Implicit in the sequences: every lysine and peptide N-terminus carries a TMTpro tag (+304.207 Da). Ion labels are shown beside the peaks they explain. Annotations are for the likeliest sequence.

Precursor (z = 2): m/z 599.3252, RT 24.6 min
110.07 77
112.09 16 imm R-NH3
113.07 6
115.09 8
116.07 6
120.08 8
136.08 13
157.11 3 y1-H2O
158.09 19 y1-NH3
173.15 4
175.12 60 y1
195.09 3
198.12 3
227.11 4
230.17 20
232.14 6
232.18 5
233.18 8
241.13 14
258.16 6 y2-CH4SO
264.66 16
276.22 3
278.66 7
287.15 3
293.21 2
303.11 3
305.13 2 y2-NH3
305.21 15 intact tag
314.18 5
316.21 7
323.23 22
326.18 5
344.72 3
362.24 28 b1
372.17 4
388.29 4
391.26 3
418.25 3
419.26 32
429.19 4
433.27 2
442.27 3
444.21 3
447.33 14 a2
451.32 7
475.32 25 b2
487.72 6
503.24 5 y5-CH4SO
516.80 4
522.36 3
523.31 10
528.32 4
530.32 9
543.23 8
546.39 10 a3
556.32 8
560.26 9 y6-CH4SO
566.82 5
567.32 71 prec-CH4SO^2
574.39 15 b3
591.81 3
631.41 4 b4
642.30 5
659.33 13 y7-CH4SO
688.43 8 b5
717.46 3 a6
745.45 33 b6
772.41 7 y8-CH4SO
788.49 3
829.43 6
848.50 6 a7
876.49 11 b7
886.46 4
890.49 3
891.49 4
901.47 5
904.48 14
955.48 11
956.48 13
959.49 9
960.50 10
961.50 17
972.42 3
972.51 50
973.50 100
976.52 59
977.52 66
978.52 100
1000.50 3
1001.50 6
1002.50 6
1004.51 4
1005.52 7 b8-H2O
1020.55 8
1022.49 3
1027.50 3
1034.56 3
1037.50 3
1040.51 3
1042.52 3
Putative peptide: GIVGGGMM[Oxidation]R
Estimated probability: 99%
Not ruled out: none found
Calculated mass: 1196.6330 Da; Mass error: +2.3 ppm; Share of listed intensity explained: 30%; Cleavages seen: 8 of 8; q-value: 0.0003; From protein: Ras GTPase-activating protein-binding protein 2 (G3BP2, Q9UN86); Organism: Homo sapiens; Stretches of unproven order: none

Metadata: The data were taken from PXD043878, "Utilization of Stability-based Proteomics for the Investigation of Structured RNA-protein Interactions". The biological source of the sample is Homo sapiens. Sample conditions: strain: LNCaP; material: nuclear lysate. The peptides come from proteins digested with trypsin. The mass spectrometer used was Orbitrap Exploris 480, with HCD as the fragmentation method.